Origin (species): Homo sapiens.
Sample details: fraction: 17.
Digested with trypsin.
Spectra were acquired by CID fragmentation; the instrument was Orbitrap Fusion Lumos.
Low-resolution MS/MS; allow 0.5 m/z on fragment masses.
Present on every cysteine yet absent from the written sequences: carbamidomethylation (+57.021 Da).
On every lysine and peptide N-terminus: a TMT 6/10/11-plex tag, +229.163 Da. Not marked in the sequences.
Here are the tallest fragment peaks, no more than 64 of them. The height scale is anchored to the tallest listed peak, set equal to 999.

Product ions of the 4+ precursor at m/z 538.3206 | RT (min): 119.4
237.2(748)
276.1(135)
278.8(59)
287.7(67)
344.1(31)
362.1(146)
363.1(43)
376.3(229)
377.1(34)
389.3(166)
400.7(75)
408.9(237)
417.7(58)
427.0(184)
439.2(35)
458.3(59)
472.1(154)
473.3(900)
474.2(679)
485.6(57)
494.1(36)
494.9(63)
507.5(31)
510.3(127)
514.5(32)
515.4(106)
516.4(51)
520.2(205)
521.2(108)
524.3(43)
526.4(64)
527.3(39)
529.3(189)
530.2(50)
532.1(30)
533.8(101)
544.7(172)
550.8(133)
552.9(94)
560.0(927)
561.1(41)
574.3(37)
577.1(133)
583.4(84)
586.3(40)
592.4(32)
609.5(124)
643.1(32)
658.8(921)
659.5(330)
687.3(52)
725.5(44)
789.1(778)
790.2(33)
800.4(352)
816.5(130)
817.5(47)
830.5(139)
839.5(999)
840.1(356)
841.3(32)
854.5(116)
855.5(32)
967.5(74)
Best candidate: DLGPLEIHLVPYTPK (0.99)
Modifications: only the fixed ones; Molecular formula: C96[13C]8H166N20[15N]2O26; Bond coverage: 11 of 14; Taxon: Homo sapiens; Neutral mass: 2149.253 Da; Order not fixed by the main ion series: D1-L2, P4-L5, P11-Y12
Fragment assignments:
237.2	y2++
376.3	y1
377.1	y1 M+1
458.3	b2
473.3	y2
515.4	b3
533.8	precursor-H2O++++
552.9	b8++
574.3	y3
583.4	y8-H2O++
592.4	y8++
609.5	b9++
658.8	b10++
725.5	b5
789.1	b12++
816.5	y5-H2O
830.5	b13-H2O++
839.5	b13++
854.5	b6
855.5	b6 M+1
967.5	b7